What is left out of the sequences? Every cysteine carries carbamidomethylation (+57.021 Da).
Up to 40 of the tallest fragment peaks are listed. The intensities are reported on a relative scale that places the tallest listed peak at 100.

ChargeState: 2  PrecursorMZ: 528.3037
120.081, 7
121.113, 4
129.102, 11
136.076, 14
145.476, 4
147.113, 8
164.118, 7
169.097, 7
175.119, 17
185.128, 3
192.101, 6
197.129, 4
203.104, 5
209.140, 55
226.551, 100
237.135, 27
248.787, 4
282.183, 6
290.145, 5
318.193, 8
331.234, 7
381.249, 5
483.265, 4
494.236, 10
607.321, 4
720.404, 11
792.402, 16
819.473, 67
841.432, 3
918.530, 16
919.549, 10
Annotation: y1 = 175.119, y6 = 720.404, y7 = 819.473, y8 = 918.530, b2 = 237.135, b4 = 483.265, b3-H2O = 318.193, a2 = 209.140, F immonium = 120.081
Call: HVVFGEVIR, high
Chemical formula: C49H78N14O12
Precursor error: +0.5 ppm
Matched intensity: 47%
Precursor neutral mass: 1054.593 Da
Order not fixed by the main ion series: G5-I8

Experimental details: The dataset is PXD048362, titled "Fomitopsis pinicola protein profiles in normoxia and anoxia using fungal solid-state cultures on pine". Derived from Fomitopsis pinicola. Shotgun proteomics compared the brown-rot fungus Fomitopsis pinicola grown in solid-state culture on pine wood under normoxia (air) and anoxia (nitrogen). The aim was to characterise the molecular changes, including wood-degrading enzymes, induced by each atmosphere. The digesting enzyme was trypsin. Acquisition was done on Orbitrap Exploris 480.